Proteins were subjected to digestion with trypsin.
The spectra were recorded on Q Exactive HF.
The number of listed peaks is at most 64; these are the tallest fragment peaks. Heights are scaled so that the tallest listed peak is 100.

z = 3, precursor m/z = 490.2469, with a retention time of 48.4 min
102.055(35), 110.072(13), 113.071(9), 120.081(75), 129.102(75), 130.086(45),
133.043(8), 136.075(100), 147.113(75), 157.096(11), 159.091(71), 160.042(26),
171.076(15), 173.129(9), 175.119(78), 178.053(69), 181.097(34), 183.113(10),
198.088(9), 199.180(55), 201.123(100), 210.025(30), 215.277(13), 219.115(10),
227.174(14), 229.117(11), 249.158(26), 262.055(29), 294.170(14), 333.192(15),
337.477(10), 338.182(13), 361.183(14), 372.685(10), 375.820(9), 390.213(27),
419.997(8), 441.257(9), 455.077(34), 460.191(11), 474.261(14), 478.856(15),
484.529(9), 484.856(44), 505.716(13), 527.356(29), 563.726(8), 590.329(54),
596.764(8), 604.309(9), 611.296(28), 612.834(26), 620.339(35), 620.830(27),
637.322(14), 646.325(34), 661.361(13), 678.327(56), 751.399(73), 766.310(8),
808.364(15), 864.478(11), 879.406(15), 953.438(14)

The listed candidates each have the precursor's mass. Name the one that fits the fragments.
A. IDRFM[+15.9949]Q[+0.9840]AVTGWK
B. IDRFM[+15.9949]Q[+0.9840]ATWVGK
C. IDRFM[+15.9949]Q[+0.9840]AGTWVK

A

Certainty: 98%
Peak assignments: y1 147.113; y2 333.192; y3 390.213; y5 590.329; y6 661.361; y11^2 678.327; b2 229.117; b6 808.364; b7 879.406; y1-H2O 129.102; y1-NH3 130.086; y11-CH4SO^2 646.325; a2 201.123; imm(F) 120.081; imm(W) 159.091